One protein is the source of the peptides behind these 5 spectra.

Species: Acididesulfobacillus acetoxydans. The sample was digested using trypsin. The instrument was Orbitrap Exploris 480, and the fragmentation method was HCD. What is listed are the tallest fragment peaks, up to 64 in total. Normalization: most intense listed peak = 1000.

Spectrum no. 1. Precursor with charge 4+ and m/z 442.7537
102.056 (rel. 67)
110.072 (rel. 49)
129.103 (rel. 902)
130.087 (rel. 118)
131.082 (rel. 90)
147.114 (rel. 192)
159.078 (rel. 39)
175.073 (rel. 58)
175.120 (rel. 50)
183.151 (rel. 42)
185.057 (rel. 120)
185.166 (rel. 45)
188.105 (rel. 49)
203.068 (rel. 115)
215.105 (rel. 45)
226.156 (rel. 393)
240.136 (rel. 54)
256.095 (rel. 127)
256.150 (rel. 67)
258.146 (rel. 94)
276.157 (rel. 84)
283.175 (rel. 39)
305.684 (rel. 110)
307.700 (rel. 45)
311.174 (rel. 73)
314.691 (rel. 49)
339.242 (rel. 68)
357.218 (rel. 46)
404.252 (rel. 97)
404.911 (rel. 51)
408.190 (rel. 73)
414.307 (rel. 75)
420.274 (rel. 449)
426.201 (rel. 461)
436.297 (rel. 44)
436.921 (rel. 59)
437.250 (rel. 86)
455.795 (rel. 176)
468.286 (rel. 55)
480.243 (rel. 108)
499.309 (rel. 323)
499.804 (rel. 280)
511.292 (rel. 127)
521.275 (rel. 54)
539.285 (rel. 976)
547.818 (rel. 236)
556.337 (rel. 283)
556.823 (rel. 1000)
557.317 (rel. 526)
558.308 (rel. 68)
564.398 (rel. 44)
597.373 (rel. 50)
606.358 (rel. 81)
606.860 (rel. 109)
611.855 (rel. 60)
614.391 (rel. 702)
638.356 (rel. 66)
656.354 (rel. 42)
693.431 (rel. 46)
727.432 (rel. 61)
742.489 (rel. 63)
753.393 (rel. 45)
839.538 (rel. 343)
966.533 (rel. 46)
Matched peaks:
* 147.114 = y1
* 276.157 = y2
* 404.252 = y3
* 614.391 = y5
* 307.700 = y5++
* 742.489 = y6
* 839.538 = y7
* 420.274 = y7++
* 455.795 = y8++
* 499.309 = y9++
* 556.823 = y10++
* 606.358 = y11++
* 129.103 = y1-H2O
* 130.087 = y1-NH3
* 258.146 = y2-H2O
* 547.818 = y10-H2O++
* 311.174 = b3-H2O
* 426.201 = b4-H2O
* 539.285 = b5-H2O
* 638.356 = b6-H2O
* 102.056 = a1
* 131.082 = int. SA-CO
* 159.078 = int. SA
* 175.073 = int. DS-CO
* 185.057 = int. DS-H2O
* 203.068 = int. DS
* 215.105 = int. VD
* 226.156 = int. PK
* 339.242 = int. KPI
* 357.218 = int. KDL
* 436.297 = int. PKPI
* 468.286 = int. PIKE
* 693.431 = int. PKPIKE
* 606.860 = y11++ iso1
Possible identities:
1) EAKDLVDSAPKPIKEK: near certain, 99%

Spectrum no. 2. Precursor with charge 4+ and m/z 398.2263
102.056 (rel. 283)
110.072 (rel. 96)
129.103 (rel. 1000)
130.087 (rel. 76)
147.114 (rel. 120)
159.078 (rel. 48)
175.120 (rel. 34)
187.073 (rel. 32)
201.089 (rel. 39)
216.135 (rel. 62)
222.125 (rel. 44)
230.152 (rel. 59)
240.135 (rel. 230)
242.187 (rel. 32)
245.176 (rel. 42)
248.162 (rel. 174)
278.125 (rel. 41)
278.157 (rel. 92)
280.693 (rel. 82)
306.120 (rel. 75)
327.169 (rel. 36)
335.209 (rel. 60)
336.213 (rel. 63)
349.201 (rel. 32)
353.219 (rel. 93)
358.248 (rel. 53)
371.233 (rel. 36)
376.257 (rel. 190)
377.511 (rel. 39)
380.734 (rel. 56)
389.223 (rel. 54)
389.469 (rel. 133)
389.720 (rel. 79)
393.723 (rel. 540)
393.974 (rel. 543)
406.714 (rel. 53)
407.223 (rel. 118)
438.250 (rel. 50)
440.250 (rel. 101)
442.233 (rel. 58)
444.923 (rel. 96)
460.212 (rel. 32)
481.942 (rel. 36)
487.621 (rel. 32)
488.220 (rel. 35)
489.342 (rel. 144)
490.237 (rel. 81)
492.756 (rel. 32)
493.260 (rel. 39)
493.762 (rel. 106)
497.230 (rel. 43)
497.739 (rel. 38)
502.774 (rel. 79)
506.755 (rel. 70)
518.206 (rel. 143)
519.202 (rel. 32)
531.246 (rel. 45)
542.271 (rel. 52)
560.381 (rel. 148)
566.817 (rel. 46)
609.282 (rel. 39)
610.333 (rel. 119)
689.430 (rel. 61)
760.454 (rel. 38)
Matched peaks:
* 147.114 = y1
* 248.162 = y2
* 376.257 = y3
* 489.342 = y4
* 245.176 = y4++
* 560.381 = y5
* 280.693 = y5++
* 689.430 = y6
* 760.454 = y7
* 380.734 = y7++
* 438.250 = y8++
* 502.774 = y9++
* 566.817 = y10++
* 610.333 = y11++
* 407.223 = y11+++
* 444.923 = y12+++
* 487.621 = y13+++
* 371.233 = b3
* 129.103 = y1-H2O
* 130.087 = y1-NH3
* 358.248 = y3-H2O
* 336.213 = y6-H2O++
* 493.762 = y9-H2O++
* 240.135 = b2-H2O
* 353.219 = b3-H2O
* 440.250 = b4-H2O
* 349.201 = b6-H2O++
* 406.714 = b7-H2O++
* 442.233 = b8-H2O++
* 506.755 = b9-H2O++
* 542.271 = b10-H2O++
* 102.056 = a1
* 230.152 = a2
* 393.723 = precursor-H2O++++
* 393.974 = precursor-NH3++++
* 159.078 = int. DA-CO
* 187.073 = int. DA
* 201.089 = int. AE
* 216.135 = int. SK
* 242.187 = int. KI
Possible identities:
1) EKISKEDAEALKTK: near certain, 99%

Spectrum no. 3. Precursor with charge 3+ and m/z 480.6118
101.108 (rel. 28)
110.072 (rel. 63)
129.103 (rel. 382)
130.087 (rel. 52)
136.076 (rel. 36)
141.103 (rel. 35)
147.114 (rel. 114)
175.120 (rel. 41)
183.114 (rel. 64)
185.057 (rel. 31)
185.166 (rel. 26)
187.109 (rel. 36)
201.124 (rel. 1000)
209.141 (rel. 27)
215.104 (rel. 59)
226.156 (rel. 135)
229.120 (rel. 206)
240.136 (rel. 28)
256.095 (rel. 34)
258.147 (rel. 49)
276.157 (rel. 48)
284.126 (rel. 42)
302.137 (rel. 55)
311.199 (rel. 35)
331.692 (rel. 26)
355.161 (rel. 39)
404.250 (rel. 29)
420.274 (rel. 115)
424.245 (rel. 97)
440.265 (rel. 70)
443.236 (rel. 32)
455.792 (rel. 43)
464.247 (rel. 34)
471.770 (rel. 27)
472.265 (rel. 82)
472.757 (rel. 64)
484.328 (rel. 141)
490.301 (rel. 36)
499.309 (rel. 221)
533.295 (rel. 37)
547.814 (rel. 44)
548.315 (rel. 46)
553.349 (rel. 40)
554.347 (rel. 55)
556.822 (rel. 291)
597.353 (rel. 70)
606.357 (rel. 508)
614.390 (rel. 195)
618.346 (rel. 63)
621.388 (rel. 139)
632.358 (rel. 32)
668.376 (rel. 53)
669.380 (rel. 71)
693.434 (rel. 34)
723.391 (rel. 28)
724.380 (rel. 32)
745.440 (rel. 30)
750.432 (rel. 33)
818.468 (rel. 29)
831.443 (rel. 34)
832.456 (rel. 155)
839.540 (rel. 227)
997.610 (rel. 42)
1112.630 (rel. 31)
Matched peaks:
* 147.114 = y1
* 276.157 = y2
* 404.250 = y3
* 614.390 = y5
* 839.540 = y7
* 420.274 = y7++
* 455.792 = y8++
* 997.610 = y9
* 499.309 = y9++
* 1112.630 = y10
* 556.822 = y10++
* 606.357 = y11++
* 229.120 = b2
* 129.103 = y1-H2O
* 130.087 = y1-NH3
* 258.147 = y2-H2O
* 490.301 = y9-H2O++
* 547.814 = y10-H2O++
* 201.124 = a2
* 187.109 = int. VD-CO
* 215.104 = int. VD
* 226.156 = int. PK
* 284.126 = int. VDS-H2O
* 302.137 = int. VDS
* 693.434 = int. PKPIKE
* 101.108 = immonium K
* 548.315 = y10-H2O++ iso1
Possible identities:
1) DLVDSAPKPIKEK: near certain, 99%

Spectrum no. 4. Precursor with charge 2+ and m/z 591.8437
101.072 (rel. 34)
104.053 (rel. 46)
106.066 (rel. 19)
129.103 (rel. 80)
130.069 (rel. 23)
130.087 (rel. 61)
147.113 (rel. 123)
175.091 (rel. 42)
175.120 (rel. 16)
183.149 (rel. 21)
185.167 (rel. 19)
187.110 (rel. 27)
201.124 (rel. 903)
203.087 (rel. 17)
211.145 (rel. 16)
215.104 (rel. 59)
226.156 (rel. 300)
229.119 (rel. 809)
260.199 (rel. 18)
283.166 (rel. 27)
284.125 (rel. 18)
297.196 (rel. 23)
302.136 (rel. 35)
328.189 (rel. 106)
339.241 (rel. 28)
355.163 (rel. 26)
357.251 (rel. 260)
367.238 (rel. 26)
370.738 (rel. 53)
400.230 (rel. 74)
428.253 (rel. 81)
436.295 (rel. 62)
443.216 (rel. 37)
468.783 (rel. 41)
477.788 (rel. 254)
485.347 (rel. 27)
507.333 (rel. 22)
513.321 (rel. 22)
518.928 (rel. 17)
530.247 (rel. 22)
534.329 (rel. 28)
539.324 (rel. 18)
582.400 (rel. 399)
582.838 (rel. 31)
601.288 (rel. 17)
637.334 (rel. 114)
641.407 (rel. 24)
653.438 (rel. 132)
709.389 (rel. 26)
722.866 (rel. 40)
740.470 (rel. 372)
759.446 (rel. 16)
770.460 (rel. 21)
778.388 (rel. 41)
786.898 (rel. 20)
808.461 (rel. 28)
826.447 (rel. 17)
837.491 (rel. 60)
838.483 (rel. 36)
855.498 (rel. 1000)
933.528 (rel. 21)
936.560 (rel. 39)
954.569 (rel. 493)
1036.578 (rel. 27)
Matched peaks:
* 147.113 = y1
* 260.199 = y2
* 357.251 = y3
* 485.347 = y4
* 582.400 = y5
* 653.438 = y6
* 740.470 = y7
* 370.738 = y7++
* 855.498 = y8
* 428.253 = y8++
* 954.569 = y9
* 477.788 = y9++
* 534.329 = y10++
* 229.119 = b2
* 328.189 = b3
* 443.216 = b4
* 530.247 = b5
* 601.288 = b6
* 1036.578 = b10
* 129.103 = y1-H2O
* 130.087 = y1-NH3
* 339.241 = y3-H2O
* 837.491 = y8-H2O
* 936.560 = y9-H2O
* 468.783 = y9-H2O++
* 201.124 = a2
* 582.838 = precursor-H2O++
* 183.149 = int. PI-CO
* 187.110 = int. VD-CO
* 211.145 = int. PI
* 215.104 = int. VD
* 226.156 = int. PK
* 284.125 = int. VDS-H2O
* 297.196 = int. APK
* 302.136 = int. VDS
* 436.295 = int. PKPI
Possible identities:
1) DLVDSAPKPIK: near certain, 99%

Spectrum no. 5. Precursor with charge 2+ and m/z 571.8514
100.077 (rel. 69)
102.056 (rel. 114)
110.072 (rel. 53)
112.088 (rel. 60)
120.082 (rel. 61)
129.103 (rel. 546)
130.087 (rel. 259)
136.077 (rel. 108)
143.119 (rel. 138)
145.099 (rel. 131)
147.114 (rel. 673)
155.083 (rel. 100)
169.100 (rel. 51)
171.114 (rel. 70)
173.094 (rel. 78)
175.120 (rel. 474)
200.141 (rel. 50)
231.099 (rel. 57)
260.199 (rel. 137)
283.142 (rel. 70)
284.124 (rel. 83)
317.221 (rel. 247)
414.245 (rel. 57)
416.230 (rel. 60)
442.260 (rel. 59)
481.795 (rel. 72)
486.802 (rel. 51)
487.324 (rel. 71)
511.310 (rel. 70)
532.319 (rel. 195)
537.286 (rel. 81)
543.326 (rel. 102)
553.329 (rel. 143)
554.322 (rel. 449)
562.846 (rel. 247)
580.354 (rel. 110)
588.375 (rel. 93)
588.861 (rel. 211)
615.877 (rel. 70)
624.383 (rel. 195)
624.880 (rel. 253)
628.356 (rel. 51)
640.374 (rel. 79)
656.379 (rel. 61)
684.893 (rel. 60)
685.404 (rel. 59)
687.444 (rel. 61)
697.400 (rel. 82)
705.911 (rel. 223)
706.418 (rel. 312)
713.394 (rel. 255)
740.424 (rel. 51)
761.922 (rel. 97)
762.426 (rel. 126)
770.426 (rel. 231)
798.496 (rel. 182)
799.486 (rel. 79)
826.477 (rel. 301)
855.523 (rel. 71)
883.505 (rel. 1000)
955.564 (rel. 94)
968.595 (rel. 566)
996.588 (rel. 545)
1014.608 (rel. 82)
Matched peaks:
* 147.114 = y1
* 260.199 = y2
* 317.221 = y3
* 487.324 = y5
* 588.375 = y6
* 687.444 = y7
* 486.802 = y9++
* 171.114 = b2
* 656.379 = b6
* 713.394 = b7
* 826.477 = b8
* 883.505 = b9
* 442.260 = b9++
* 996.588 = b10
* 129.103 = y1-H2O
* 130.087 = y1-NH3
* 955.564 = y9-NH3
* 143.119 = a2
* 685.404 = a7
* 968.595 = a10
* 562.846 = precursor-H2O++
* 102.056 = immonium E
* 112.088 = immonium R-NH3
Possible identities:
1) AVREVTGLGLK: near certain, 99%

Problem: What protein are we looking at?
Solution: Large ribosomal subunit protein bL12 (rplL, A0A8S0WEH6).

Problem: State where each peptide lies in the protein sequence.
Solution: AVREVTGLGLK (77-87), EAKDLVDSAPKPIKEK (88-103), DLVDSAPKPIK (91-101), DLVDSAPKPIKEK (91-103), EKISKEDAEALKTK (102-115).

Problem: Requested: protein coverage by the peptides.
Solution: 39 of its 126 residues (31%).